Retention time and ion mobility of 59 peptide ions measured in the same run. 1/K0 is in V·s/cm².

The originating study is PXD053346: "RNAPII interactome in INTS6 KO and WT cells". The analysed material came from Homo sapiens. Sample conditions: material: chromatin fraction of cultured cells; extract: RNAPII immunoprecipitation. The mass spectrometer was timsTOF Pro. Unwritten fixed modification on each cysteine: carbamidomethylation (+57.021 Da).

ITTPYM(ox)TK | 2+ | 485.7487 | 12.3 min | 0.798
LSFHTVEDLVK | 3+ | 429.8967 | 28.4 min | 0.753
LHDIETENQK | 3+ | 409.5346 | 7.3 min | 0.697
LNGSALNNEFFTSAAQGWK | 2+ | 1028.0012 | 35.0 min | 1.157
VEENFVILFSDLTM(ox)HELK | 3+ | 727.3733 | 42.8 min | 0.984
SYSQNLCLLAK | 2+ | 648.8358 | 24.5 min | 0.929
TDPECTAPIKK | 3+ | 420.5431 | 8.5 min | 0.710
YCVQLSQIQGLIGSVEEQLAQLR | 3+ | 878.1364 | 42.9 min | 1.115
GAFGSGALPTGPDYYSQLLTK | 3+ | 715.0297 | 36.4 min | 0.904
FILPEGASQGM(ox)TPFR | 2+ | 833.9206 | 30.2 min | 1.022
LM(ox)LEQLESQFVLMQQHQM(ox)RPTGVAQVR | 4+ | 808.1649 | 34.2 min | 0.958
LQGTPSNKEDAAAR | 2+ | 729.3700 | 6.7 min | 0.955
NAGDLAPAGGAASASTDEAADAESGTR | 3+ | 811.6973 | 16.9 min | 0.964
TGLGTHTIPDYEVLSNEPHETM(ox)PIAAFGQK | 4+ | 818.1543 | 29.1 min | 1.016
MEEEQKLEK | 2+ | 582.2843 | 7.5 min | 0.893
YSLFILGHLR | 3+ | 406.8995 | 33.2 min | 0.773
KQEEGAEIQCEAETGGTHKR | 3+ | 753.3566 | 8.7 min | 0.925
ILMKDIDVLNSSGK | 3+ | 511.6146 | 25.4 min | 0.795
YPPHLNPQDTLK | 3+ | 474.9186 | 17.4 min | 0.801
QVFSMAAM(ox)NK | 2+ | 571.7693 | 16.7 min | 0.861
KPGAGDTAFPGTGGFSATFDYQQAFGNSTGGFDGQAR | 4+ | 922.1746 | 34.5 min | 1.074
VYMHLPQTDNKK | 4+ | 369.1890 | 13.2 min | 0.699
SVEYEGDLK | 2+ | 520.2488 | 14.2 min | 0.818
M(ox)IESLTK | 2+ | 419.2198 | 11.3 min | 0.803
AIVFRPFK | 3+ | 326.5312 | 22.8 min | 0.700
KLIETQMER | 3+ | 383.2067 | 11.9 min | 0.680
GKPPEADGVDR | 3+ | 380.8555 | 6.5 min | 0.711
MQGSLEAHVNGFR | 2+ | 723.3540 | 17.8 min | 1.007
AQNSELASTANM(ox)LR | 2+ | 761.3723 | 17.5 min | 1.006
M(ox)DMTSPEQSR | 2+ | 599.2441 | 6.9 min | 0.852
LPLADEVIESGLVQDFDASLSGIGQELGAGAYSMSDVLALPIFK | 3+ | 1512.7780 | 43.1 min | 1.356
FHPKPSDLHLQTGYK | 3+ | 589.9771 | 15.4 min | 0.847
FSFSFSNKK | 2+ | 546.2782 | 21.5 min | 0.862
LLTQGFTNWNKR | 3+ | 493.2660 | 23.1 min | 0.769
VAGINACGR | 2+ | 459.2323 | 10.5 min | 0.769
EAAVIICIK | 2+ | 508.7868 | 25.2 min | 0.849
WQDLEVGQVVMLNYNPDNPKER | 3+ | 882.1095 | 33.2 min | 0.966
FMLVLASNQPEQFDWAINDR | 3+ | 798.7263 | 42.1 min | 0.951
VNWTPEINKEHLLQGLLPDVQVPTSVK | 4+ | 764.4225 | 38.2 min | 0.927
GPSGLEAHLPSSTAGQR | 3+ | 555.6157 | 16.6 min | 0.774
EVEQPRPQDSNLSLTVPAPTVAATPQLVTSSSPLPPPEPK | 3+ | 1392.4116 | 34.3 min | 1.203
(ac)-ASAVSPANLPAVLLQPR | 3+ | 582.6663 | 42.8 min | 0.868
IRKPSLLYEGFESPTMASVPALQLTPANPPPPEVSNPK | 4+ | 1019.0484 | 35.4 min | 0.968
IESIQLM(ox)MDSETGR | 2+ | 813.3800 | 24.3 min | 1.006
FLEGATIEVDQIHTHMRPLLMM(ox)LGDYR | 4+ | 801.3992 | 41.9 min | 0.970
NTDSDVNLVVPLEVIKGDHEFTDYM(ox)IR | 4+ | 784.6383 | 37.6 min | 0.958
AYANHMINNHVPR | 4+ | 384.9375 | 11.3 min | 0.736
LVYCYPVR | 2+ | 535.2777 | 20.6 min | 0.832
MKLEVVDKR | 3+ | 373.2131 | 11.8 min | 0.702
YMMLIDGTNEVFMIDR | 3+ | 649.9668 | 41.5 min | 0.887
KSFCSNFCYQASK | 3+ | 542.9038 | 16.1 min | 0.775
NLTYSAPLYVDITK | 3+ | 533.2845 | 32.3 min | 0.809
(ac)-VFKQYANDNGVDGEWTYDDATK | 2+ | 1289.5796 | 27.3 min | 1.262
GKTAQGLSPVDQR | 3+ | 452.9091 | 9.9 min | 0.717
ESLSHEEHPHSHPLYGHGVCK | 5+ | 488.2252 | 8.0 min | 0.796
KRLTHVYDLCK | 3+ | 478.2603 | 10.0 min | 0.770
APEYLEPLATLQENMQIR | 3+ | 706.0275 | 41.7 min | 0.943
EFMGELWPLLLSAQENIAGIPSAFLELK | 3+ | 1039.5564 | 43.0 min | 1.084
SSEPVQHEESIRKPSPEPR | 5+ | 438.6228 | 8.8 min | 0.757